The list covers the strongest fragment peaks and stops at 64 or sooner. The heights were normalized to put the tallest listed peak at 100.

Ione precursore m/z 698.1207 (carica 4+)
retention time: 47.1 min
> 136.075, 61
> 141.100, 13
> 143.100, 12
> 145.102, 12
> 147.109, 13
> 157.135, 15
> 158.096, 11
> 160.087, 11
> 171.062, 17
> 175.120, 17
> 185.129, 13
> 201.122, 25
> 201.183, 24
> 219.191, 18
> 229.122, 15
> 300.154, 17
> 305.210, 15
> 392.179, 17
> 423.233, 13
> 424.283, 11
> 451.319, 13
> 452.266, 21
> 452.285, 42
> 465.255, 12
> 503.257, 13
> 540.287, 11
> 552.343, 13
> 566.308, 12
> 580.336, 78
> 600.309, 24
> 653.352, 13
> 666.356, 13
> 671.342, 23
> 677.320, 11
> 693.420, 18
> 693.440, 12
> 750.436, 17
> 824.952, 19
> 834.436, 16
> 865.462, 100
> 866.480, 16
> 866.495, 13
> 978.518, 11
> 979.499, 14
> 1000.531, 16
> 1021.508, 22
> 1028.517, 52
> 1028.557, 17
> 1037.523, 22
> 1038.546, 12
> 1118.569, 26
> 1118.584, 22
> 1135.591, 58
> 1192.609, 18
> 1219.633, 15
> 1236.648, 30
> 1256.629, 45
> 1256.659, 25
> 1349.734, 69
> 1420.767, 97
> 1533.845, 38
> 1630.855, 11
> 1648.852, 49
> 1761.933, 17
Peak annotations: 136.08 [Imm-Y] | 157.14 [int(IA-CO)] | 160.09 [y3++] | 175.12 [y1+] | 185.13 [int(IA)] | 300.15 [int(DIA)] | 305.21 [cleaved tag] | 392.18 [int(DYL)] | 424.28 [a1+] | 452.29 [b1+] | 465.26 [int(PPNR)] | 503.26 [y5+] | 552.34 [a2+] | 580.34 [b2+] | 600.31 [y6+] | 666.36 [y13-H2O++] | 671.34 [y7+] | 693.42 [b3+] | 750.44 [b4+] | 824.95 [y16++] | 865.46 [b5+] | 1000.53 [a6+] | 1021.51 [y10-NH3+] | 1028.52 [b6+] | 1038.55 [y10+] | 1118.57 [y11-NH3+] | 1135.59 [y11+] | 1219.63 [y12-NH3+] | 1236.65 [y12+] | 1256.66 [b8+] | 1349.73 [y13+] | 1420.77 [y14+] | 1533.85 [y15+] | 1630.86 [y16-H2O+] | 1648.85 [y16+] | 1761.93 [y17+]
Proposed sequence: [iTRAQ8plex]-FQIGDYLDIAITPPNRAPPSSGR 99%
PTMs: an iTRAQ 8-plex tag on the N-terminus
Matched intensity: 70%
Bond coverage: 18 of 22
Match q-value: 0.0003
Precursor neutral mass: 2788.454 Da

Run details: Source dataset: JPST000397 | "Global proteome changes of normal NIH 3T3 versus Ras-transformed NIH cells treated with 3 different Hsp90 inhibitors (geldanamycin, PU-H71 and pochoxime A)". This sample is of Mus musculus origin. The sample: material: cultured fibroblast cells; time: 24 h treatment; medium: DMEM with 10% fetal bovine serum; mixed in run: normal NIH-3T3 and Ras-transformed NIH-3T3 cells treated with vehicle (DMSO), geldanamycin, PU-H71 or pochoxime A. For digestion, trypsin was used. Measured on TripleTOF 5600.